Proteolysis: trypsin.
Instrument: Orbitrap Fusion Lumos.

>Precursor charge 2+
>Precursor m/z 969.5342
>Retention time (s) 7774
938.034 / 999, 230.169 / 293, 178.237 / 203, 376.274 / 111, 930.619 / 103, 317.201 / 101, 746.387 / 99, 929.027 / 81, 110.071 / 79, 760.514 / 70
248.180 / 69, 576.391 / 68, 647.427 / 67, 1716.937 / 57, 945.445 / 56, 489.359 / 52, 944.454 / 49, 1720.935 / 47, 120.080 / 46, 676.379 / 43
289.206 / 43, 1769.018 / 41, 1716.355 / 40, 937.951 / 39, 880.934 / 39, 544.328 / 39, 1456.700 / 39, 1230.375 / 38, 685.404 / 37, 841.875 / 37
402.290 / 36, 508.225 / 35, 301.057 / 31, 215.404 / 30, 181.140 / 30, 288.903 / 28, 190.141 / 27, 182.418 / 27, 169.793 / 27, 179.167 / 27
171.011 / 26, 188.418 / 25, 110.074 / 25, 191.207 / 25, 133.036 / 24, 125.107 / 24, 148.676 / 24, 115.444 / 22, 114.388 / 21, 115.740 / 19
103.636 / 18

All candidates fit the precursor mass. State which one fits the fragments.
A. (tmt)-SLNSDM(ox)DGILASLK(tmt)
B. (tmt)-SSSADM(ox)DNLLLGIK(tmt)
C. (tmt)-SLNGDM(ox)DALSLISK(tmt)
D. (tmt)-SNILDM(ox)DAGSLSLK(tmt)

Answer: A ((tmt)-SLNSDM(ox)DGILASLK(tmt)). Matched ions (b and y): 9 for A, 3 for B, 4 for C and 5 for D.

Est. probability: 99%
Assigned peaks: 230.169 -> whole tag, 376.274 -> y1, 930.619 -> y7, 317.201 -> b1, 746.387 -> b5, 760.514 -> y5, 576.391 -> y3, 647.427 -> y4, 489.359 -> y2, 944.454 -> b7-CH4SO, 289.206 -> a1, 544.328 -> b3, 402.290 -> a2